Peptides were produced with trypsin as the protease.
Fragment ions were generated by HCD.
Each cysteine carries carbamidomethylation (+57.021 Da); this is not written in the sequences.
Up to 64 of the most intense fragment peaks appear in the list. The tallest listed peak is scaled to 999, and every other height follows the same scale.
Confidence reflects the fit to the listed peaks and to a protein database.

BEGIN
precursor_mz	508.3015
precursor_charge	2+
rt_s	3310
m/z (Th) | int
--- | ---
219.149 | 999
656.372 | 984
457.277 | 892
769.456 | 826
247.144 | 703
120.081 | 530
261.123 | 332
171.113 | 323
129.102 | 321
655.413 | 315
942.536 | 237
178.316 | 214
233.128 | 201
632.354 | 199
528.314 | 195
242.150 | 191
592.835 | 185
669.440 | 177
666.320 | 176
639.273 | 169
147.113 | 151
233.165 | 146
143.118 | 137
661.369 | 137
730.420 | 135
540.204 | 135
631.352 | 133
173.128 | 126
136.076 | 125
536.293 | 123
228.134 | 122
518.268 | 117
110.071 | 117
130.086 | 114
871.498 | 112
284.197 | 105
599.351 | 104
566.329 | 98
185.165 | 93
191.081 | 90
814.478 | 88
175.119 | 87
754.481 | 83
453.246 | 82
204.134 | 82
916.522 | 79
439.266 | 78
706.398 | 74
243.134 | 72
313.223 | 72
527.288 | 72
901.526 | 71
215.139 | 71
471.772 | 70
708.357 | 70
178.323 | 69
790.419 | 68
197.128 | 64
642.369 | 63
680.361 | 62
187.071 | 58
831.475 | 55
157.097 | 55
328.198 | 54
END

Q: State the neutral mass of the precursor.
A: Neutral mass = 2 × (m/z − 1.00728) = 1014.588 Da.

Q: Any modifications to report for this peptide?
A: No, there is none to report.

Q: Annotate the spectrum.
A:
| m/z | ion |
|---|---|
| 147.11 | y1 +K |
| 204.13 | y2 +G |
| 457.28 | y5 +PGV |
| 528.31 | y6 +A |
| 599.35 | y7 +A |
| 769.46 | y9 +LG |
| 916.52 | y10 +F |
| 247.14 | b2 +VF |
| 656.37 | b7 |
| 129.10 | y1-H2O |
| 130.09 | y1-NH3 |
| 219.15 | a2 |
| 157.10 | int(GV) |
| 120.08 | immonium F |

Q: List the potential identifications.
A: VFLGAAPGVGK
Confidence in the match: 0.99
Likely interfering peptide: LGAVIEASDVRPAVK (3+), giving b2 171.11, b3 242.15, y6 669.44, y8 871.50, y9 942.54